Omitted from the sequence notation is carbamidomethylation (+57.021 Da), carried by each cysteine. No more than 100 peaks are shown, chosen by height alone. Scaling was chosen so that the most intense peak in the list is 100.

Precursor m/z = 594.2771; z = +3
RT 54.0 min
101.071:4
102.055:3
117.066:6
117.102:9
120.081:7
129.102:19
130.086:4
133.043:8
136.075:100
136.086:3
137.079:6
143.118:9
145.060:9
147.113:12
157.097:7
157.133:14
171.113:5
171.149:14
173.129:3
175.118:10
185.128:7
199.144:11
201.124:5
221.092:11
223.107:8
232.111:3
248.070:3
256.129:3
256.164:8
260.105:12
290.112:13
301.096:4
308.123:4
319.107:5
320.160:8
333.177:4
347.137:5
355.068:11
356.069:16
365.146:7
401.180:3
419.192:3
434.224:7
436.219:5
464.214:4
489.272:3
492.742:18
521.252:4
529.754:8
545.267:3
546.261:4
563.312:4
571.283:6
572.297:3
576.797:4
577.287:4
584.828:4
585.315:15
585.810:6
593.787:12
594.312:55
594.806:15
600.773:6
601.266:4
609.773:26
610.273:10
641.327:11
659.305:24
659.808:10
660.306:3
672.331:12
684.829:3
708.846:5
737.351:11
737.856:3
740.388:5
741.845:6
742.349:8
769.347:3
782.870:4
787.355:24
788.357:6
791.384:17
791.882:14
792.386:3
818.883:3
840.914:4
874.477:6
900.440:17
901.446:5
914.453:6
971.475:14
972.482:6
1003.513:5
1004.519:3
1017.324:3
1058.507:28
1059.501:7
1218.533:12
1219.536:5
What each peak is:
mz,ion
147.113,y1
333.177,y3
434.224,y4
571.283,y5
672.331,y6
787.355,y7
900.440,y8
971.475,y9
1058.507,y10
529.754,y10^2
1218.533,y11
609.773,y11^2
659.305,y12^2
708.846,y13^2
737.351,y14^2
818.883,y15^2
546.261,y15^3
145.060,b2
308.123,b3
365.146,b4
464.214,b5
129.102,y1-H2O
130.086,y1-NH3
769.347,y7-H2O
600.773,y11-H2O^2
601.266,y11-NH3^2
290.112,b3-H2O
347.137,b4-H2O
545.267,b6-H2O
117.066,a2
436.219,a5
157.097,int. GV
157.133,int. AI-CO
171.149,int. VV-CO
185.128,int. AI
199.144,int. VV
221.092,int. YG
232.111,int. VC-CO
248.070,int. CS
256.164,int. GVV
260.105,int. VC
301.096,int. CSA-H2O
319.107,int. CSA
320.160,int. YGV
102.055,E immonium
133.043,C(cam) immonium
136.075,Y immonium
137.079,Y immonium isotope
610.273,y11^2 isotope
659.808,y12^2 isotope
660.306,y12^2 2nd isotope
737.856,y14^2 isotope
788.357,y7 isotope
901.446,y8 isotope
972.482,y9 isotope
1219.536,y11 isotope
Match: GSYGVVCSAIDTHTGEK (0.99)
Molecular formula: C74H117N21O28S; Monoisotopic mass: 1779.8098 Da; Bonds covered: 14 of 16; Order not shown by the fragments: G1-S2, G15-E16

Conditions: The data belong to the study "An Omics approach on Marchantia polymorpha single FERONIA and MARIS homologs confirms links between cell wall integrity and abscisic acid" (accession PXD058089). Origin (species): Marchantia polymorpha. Digestion was done with trypsin. Instrument and fragmentation method: Q Exactive Plus, HCD.